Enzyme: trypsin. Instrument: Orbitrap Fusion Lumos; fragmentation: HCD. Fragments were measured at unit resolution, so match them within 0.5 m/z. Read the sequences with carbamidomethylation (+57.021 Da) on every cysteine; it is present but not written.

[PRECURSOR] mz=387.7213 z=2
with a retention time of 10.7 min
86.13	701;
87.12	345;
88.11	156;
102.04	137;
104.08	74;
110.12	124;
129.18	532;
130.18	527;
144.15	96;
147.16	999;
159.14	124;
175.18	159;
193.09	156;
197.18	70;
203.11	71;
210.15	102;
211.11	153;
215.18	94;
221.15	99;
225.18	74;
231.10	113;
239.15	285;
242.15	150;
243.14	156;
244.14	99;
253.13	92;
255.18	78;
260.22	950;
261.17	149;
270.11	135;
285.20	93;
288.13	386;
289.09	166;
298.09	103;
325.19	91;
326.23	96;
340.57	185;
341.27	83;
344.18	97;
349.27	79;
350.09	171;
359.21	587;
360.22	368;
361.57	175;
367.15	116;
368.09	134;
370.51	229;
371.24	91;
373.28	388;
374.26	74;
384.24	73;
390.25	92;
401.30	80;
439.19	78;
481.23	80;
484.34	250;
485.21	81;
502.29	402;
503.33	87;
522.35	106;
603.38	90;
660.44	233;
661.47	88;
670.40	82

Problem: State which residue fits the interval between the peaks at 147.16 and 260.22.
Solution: The observed gap, 113.06, agrees with the residue mass of leucine or isoleucine (L/I), 113.08.

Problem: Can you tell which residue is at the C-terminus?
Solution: It is lysine (K).

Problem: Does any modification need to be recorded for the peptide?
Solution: No, none.

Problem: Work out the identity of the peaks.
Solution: 147.16: y(1), 260.22: y(2), 373.28: y(3), 502.29: y(4), 603.38: y(5), 660.44: y(6), 129.18: y(1)-H2O, 484.34: y(4)-H2O, 255.18: b(3)-H2O, 384.24: b(4)-H2O, 144.15: a(2), 86.13: L/I immonium, 485.21: y(4)-H2O+i, 503.33: y(4)+i, 661.47: y(6)+i

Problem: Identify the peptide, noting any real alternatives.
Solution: NGTEILK, strong / ETGQVLK, very weak

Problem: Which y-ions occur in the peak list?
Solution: y1, y2, y3, y4, y5 and y6.

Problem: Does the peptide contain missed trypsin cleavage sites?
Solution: Count: 0.

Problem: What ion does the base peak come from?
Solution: m/z 147.16 is assigned as y(1), that is, the last residue (K), charge 1+.